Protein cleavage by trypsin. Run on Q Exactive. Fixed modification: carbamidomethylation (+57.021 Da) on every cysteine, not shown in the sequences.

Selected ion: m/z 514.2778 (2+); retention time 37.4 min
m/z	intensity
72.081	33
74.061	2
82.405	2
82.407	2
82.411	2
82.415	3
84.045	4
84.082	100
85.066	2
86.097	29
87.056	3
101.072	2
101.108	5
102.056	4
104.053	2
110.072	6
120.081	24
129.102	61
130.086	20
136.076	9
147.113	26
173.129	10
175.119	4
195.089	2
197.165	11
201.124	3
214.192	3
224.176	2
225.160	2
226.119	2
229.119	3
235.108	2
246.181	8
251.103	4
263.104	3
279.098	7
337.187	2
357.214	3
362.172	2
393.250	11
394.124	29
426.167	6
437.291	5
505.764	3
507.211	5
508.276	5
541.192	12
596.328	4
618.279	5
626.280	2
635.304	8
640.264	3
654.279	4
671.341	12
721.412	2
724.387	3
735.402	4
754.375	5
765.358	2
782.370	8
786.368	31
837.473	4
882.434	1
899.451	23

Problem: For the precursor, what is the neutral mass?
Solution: Result 1026.541 Da; calc: (m/z − 1.00728) × 2.

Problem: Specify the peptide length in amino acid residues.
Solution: It contains 8 residues.

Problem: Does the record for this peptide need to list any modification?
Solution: Nope.

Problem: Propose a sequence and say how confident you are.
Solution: KIDYDFVK
P(correct): 99%

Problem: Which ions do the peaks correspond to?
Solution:
m/z 147.113: y(1)
m/z 246.181: y(2)
m/z 393.250: y(3)
m/z 508.276: y(4)
m/z 671.341: y(5)
m/z 786.368: y(6)
m/z 899.451: y(7)
m/z 357.214: b(3)
m/z 635.304: b(5)
m/z 782.370: b(6)
m/z 129.102: y(1)-H2O
m/z 130.086: y(1)-NH3
m/z 224.176: b(2)-H2O
m/z 225.160: b(2)-NH3
m/z 618.279: b(5)-NH3
m/z 101.108: a(1)
m/z 214.192: a(2)
m/z 754.375: a(6)
m/z 505.764: parent-NH3++
m/z 201.124: int(ID-CO)
m/z 229.119: int(ID)
m/z 235.108: int(DF-CO)
m/z 251.103: int(DY-CO)
m/z 263.104: int(DF)
m/z 279.098: int(DY)
m/z 362.172: int(DFV)
m/z 394.124: int(DYD)
m/z 426.167: int(YDF)
m/z 507.211: int(IDYD)
m/z 541.192: int(DYDF)
m/z 72.081: imm V
m/z 84.082: imm K-NH3
m/z 86.097: imm L/I
m/z 120.081: imm F
m/z 136.076: imm Y